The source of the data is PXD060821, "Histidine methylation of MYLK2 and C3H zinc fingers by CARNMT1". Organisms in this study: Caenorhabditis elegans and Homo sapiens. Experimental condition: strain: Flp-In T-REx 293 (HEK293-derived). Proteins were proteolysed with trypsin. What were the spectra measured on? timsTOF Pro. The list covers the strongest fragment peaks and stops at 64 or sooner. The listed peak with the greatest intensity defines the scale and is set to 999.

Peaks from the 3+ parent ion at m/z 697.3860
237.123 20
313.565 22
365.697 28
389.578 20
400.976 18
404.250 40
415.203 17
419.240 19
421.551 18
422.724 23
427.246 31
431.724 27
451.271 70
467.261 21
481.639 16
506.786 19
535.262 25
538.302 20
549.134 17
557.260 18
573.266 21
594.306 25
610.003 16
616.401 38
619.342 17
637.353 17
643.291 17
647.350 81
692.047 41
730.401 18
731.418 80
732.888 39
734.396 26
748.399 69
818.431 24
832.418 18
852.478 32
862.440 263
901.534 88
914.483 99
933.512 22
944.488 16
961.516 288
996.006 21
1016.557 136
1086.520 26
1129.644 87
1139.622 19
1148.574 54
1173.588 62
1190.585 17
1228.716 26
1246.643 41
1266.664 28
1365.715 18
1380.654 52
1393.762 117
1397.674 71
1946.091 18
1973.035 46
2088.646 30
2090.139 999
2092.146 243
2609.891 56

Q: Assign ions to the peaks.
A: 404.250 y3 | 616.401 y5 | 901.534 y8 | 451.271 y8++ | 1016.557 y9 | 1129.644 y10 | 1228.716 y11 | 419.240 b3 | 647.350 b5 | 748.399 b6 | 862.440 b7 | 431.724 b7++ | 961.516 b8 | 1246.643 b11 | 365.697 b6-H2O++ | 944.488 b8-NH3 | 933.512 a8 | 2090.139 p

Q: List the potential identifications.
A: RVYDITNVLDGIDLVEKK
Probability: 99%

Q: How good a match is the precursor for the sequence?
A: Theoretical m/z = 697.3879, thus error = -2.7 ppm.

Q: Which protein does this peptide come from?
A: Transcription factor E2F6 (E2F6, O75461, Homo sapiens), residues 102 to 119.

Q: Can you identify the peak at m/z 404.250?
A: m/z 404.250 is assigned as y3, that is, the last 3 residues (EKK), charge 1+.